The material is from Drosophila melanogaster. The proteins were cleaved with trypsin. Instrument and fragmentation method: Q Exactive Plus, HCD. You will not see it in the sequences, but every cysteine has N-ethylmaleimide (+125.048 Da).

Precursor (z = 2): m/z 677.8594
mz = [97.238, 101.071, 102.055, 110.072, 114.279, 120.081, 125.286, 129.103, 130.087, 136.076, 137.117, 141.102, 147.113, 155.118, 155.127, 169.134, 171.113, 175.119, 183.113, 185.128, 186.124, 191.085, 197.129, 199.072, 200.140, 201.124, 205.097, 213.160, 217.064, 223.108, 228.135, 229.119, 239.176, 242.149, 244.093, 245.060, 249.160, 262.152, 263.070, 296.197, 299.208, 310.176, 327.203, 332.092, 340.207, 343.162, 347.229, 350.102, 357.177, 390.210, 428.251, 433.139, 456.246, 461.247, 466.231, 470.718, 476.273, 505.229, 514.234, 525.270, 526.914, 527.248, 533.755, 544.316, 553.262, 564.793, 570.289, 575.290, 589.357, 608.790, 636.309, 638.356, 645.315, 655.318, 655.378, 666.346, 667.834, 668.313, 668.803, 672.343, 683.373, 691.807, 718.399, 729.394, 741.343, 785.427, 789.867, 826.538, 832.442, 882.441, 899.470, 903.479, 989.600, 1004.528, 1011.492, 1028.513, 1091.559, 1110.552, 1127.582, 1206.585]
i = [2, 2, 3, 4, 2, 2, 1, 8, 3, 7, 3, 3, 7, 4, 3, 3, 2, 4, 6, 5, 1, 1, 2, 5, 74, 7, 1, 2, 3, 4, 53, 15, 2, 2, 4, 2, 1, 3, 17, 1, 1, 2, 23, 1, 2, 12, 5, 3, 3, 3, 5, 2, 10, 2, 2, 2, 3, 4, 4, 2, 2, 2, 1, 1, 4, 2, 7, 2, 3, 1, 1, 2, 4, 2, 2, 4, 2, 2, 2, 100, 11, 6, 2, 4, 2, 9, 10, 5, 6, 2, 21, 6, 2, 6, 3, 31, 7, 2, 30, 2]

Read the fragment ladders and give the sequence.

The precursor's neutral mass is 1353.704 Da, given m/z 677.8594 and charge 2+.

For the y series, read from the C-terminus and start from water plus a proton (19.018):
y1 175.119: +156.101 = R
y2 262.152: +87.033 = S
y3 390.210: +128.058 = Q
y4 461.247: +71.037 = A
y5 575.290: +114.043 = N
y6 672.343: +97.053 = P
y7 785.427: +113.084 = L/I
y8 899.470: +114.043 = N
y9 1028.513: +129.043 = E
y10 1127.582: +99.069 = V
MH+ minus the last y ion: 227.13 = tentatively A + R, or L/I + N, or Q + V, order unknown

b-ion series, N-terminus onward, starting at 1.007 (a proton):
b2 228.135: +227.128 = tentatively A + R, or L/I + N, or Q + V, order unknown
b3 327.203: +99.068 = V
b4 456.246: +129.043 = E
b5 570.289: +114.043 = N
b6 683.373: +113.084 = L/I

What the steps support is <227.128>VENLPNAQSR; they leave the rest open. Each L may be isoleucine.

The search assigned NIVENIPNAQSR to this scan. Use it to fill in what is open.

227.128 Da is NI, whose residues add up to 227.127.
Total: 1353.700 Da calculated, 1353.704 Da from the precursor.

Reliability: very high
Ions assigned: immonium Q at 101.071, immonium E at 102.055, y1 at 175.119, a2 at 200.140, int. VE-CO at 201.124, int. IV at 213.160, b2 at 228.135, int. VE at 229.119, int. EN at 244.093, y2 at 262.152, a3 at 299.208, b3-NH3 at 310.176, b3 at 327.203, int. VEN at 343.162, int. ENI at 357.177, y3 at 390.210, a4 at 428.251, b4 at 456.246, y4 at 461.247, b5-NH3 at 553.262, b5 at 570.289, y5 at 575.290, y6-NH3 at 655.318, a6 at 655.378, b6-NH3 at 666.346, y6 at 672.343, b6 at 683.373, y7 at 785.427, y8-NH3 at 882.441, y8 at 899.470, y9-NH3 at 1011.492, y9 at 1028.513, y10-NH3 at 1110.552, y10 at 1127.582
Probable second peptide in the scan: M[+15.9949]DSTANELESIK, 2+, precursor 677.31. Ions: y1 at 147.113, b2 at 263.070, y3 at 347.229, b3 at 350.102, y4 at 476.273, y5 at 589.357, y6 at 718.399, y7 at 832.442, y8 at 903.479, y9 at 1004.528, y10 at 1091.559, y11 at 1206.585